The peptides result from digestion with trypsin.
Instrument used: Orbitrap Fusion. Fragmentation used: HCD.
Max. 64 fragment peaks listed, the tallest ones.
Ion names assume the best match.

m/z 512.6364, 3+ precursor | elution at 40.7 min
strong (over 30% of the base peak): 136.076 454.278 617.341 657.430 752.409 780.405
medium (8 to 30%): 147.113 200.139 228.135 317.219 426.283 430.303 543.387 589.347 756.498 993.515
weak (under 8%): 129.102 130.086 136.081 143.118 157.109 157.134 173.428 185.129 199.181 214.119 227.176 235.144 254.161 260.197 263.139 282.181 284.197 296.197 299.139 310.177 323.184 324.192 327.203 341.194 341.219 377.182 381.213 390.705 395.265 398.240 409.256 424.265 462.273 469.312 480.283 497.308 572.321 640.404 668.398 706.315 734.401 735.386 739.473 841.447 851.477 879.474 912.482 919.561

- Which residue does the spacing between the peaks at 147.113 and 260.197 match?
  For a gap of 113.084, the match is leucine or isoleucine (L/I), with residue mass 113.084.

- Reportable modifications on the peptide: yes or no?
  No reportable modification.

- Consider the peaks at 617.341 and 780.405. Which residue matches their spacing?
  The two peaks differ by 163.064; this matches tyrosine (Y), residue mass 163.063.

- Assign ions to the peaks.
  y1-H2O (129.10); y1-NH3 (130.09); immonium Y (136.08); y1 (147.11); internal LI-CO (199.18); internal NL-CO (200.14); internal VN (214.12); internal LI (227.18); internal NL (228.14); internal YV-CO (235.14); b2 (254.16); y2 (260.20); internal YV (263.14); internal LIG (284.20); y3 (317.22); b3-H2O (323.18); internal VNL (327.20); b3 (341.19); internal NLI (341.22); internal YVN (377.18); b6++ (390.71); internal NLIG (398.24); a4 (426.28); y4 (430.30); b4 (454.28); y5 (543.39); a5 (589.35); b5 (617.34); y6-NH3 (640.40); y6 (657.43); y7-NH3 (739.47); a6 (752.41); y7 (756.50); b6 (780.41); a7 (851.48); b7 (879.47); y8 (919.56); b8 (993.52)

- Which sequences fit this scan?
  1. RPSLYYVNLIGIK (prob. 99%)

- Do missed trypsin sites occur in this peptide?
  Zero.

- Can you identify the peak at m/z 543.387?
  The signal at m/z 543.387 is annotated y5: the last 5 residues (LIGIK), charge 1+.

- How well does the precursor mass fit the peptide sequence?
  Calc. m/z 512.6363, error +0.1 ppm.

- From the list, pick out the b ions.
  b2, b3, b4, b5, b6, b7 and b8.